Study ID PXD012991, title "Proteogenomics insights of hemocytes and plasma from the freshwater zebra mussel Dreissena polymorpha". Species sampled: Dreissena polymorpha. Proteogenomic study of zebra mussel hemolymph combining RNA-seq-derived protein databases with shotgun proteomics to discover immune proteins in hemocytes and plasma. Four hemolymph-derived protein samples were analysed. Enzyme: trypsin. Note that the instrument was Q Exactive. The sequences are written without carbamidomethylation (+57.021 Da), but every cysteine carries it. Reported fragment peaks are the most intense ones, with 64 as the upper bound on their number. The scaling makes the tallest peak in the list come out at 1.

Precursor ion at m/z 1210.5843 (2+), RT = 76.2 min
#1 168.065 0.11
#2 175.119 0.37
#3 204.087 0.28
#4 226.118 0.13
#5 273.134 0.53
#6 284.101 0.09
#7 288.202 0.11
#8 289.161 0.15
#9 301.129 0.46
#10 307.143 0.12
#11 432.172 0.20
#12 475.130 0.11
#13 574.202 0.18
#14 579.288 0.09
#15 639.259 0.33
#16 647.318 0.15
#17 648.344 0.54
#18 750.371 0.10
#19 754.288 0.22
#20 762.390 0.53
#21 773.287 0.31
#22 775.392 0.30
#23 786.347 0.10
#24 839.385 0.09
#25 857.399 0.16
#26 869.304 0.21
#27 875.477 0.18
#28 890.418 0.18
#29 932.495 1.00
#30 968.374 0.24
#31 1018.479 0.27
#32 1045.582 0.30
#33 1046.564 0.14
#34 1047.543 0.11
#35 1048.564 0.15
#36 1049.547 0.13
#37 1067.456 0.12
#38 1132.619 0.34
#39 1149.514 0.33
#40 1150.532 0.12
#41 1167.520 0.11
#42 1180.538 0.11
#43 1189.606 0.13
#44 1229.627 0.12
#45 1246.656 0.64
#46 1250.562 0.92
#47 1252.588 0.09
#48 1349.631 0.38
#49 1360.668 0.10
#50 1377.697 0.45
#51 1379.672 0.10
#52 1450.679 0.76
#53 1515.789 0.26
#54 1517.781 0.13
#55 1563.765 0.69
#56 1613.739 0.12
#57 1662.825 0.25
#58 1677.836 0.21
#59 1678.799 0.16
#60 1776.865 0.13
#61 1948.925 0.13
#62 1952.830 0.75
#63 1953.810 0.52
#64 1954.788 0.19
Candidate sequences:
#1 ALTDAGN[Deamidated]NVLTVTMQDCNNVIR (90%)
#2 ALTDAGNN[Deamidated]VLTVTMQDCNNVIR (5%)
Modified residues: deamidation on N7
Elemental formula: C98H166N30O37S2
Calculated monoisotopic mass: 2419.1472 Da
Error: +2.8 ppm
Explained intensity: 30%
Cleavages seen: 13 of 21
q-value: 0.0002
Residues the ladder does not order: A1-A5, G6-N7, C17-V20
Fragment assignments, taking the likeliest candidate: 1250.562 -> y10; 1450.679 -> y12; 1563.765 -> y13; 1349.631 -> y11; 175.119 -> y1; 1149.514 -> y9; 775.392 -> y6; 1018.479 -> y8; 1662.825 -> y14; 890.418 -> y7; 857.399 -> b9; 1948.925 -> y17; 1776.865 -> y15; 288.202 -> y2; 839.385 -> b9-H2O